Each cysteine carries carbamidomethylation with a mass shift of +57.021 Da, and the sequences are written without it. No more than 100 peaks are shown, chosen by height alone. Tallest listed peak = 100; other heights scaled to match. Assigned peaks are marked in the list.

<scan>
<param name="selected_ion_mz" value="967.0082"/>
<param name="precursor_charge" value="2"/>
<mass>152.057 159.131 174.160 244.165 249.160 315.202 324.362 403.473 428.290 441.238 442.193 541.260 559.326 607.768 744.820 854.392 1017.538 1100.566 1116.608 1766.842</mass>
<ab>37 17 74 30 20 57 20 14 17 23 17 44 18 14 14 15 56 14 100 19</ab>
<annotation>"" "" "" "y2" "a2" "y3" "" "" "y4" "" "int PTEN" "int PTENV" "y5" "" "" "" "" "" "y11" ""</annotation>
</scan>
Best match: LYPTENVVTGNSVMIAPK
How sure: 90%
Other contenders: none found
Formula: C86H141N21O27S | Precursor mass error: -0.4 ppm | Cleavages seen: 5 of 17 | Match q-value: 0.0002 | Neutral mass: 1932.002 Da | Order not fixed by the main ion series: L1-V7, V8-V13, P17-K18

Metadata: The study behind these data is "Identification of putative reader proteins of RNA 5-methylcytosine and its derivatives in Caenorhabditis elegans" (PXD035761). The sample is from Caenorhabditis elegans. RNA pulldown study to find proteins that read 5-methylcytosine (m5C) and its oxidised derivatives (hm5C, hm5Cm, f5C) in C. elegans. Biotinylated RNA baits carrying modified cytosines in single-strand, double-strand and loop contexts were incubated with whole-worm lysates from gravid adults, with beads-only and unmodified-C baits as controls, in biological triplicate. Conditions of this sample: material: whole worm lysate, RNA bait pulldown; time: gravid adult; medium: NGM plates with E. coli HB101. The enzyme used for digestion was trypsin. The instrument used was Q Exactive. Note that fragments of known charge are reported as if singly charged.